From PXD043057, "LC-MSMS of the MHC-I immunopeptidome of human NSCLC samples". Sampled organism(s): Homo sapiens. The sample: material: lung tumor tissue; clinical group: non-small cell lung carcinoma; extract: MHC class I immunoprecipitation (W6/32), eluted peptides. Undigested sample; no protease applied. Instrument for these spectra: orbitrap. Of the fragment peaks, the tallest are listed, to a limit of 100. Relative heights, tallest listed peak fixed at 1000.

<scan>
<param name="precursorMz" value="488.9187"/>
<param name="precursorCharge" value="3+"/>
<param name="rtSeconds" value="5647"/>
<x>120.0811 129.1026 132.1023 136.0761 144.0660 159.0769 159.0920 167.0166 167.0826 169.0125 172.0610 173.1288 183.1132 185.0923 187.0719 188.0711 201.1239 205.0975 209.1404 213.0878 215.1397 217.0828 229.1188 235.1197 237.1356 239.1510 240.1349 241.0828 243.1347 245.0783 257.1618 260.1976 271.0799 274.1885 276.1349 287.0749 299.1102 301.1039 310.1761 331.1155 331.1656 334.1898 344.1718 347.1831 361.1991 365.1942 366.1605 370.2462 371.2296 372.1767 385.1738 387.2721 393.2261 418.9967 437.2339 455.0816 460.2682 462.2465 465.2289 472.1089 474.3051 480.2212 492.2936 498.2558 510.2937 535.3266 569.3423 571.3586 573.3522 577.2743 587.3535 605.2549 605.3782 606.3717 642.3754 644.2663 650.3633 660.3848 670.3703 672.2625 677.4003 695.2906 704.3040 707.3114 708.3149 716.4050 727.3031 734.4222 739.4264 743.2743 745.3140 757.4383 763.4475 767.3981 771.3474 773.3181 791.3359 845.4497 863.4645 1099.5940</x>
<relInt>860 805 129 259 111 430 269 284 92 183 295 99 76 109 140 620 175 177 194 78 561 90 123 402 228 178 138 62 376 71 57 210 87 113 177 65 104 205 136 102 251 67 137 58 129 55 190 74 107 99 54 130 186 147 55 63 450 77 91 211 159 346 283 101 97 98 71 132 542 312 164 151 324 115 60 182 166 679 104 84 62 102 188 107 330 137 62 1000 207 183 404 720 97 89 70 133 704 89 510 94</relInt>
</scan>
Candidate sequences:
* MPHVQDPSLVRW (0.99)
Mass error: -0.1 ppm | Taxon: Homo sapiens
Labelled peaks: 205.0975 -> y1 +W | 361.1991 -> y2 +R | 460.2682 -> y3 +V | 573.3522 -> y4 +L | 660.3848 -> y5 +S | 757.4383 -> y6 +P | 1099.5940 -> y9 +VQD | 366.1605 -> b3 +MPH | 465.2289 -> b4 +V | 708.3149 -> b6 +QD | 344.1718 -> y2-NH3 | 642.3754 -> y5-H2O | 739.4264 -> y6-H2O | 437.2339 -> a4 | 159.0920 -> W immonium